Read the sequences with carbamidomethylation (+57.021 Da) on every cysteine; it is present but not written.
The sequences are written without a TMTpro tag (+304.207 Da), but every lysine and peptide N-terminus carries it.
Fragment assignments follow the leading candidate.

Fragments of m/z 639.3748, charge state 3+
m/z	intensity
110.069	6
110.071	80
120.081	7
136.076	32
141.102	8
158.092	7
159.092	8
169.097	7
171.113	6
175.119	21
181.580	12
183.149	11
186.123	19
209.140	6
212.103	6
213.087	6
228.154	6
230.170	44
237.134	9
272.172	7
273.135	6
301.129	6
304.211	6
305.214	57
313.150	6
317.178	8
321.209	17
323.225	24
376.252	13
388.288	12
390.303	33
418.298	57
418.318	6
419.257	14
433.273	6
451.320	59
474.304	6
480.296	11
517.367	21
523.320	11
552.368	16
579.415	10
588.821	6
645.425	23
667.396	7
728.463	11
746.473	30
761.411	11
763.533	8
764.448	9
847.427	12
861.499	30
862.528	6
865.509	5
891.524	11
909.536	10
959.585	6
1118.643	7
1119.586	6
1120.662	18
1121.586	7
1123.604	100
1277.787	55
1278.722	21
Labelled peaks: 451.320 is y1 +K, 862.528 is y6, 959.585 is y7 +P, 480.296 is y7^2, 419.257 is b1 +N, 761.411 is b5, 305.214 is cleaved tag
Putative IDs: {"NPSSAVPPPAGSVK": 0.90}
Elemental formula: C73[13C]14H144N18[15N]4O25
Calculated monoisotopic mass: 1915.1024 Da
Precursor mass error: +0.1 ppm
Matched intensity: 15%
Protein match: LIM domain only 7 (Lmo7, A0AAQ4VMW3)
Species: Mus musculus
Observed mass: 1915.103 Da
Residues whose order the peaks leave open: P2-A5, V6-P7, P9-V13

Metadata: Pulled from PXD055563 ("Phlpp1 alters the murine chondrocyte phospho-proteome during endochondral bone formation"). The biological material was derived from Mus musculus. The sample: material: chondrocytes; extract: total protein (unenriched); fraction: 07. Protein digestion was performed with trypsin. Instrument for these spectra: Orbitrap Fusion Lumos.